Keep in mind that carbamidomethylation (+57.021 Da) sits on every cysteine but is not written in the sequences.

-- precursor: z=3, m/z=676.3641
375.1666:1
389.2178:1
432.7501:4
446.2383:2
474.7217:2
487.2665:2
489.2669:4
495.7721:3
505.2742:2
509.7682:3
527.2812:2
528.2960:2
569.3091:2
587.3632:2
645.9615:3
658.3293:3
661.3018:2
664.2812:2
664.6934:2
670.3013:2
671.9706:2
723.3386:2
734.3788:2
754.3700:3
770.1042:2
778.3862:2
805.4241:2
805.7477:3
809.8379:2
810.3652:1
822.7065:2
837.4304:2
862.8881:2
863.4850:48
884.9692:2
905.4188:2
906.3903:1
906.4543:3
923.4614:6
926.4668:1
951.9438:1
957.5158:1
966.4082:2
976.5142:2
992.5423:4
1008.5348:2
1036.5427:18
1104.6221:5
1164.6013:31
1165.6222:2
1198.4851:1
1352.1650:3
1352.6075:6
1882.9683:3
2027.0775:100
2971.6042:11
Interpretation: IQRPPEDSIQPYEK(+86.04)IK
How sure: speculative, 25%
Other candidates: IQRPPEDSIQPYEKIK(+86.04), speculative, 10%; other, fair, 65%
Same sequence; the site is what is uncertain.
Identified fragments (first sequence): precursor at 2027.08 | y6 at 863.49 | b10 at 1164.60 | b9 at 1036.54 | b8 at 923.46 | y8 at 1104.62 | b9-H2O 2+ at 509.77 | int(PEDSIQ) at 670.30 | y7-H2O 2+ at 487.27 | y14-NH3 2+ at 884.97 | y15 2+ at 957.52

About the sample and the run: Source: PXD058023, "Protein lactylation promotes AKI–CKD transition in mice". The biological source of the sample is Mus musculus. The sample: material: kidney. Peptides were produced with trypsin as the protease. The spectra were recorded on timsTOF Pro. Multiply charged fragments may be listed at their singly charged m/z, since the data were charge-deconvoluted.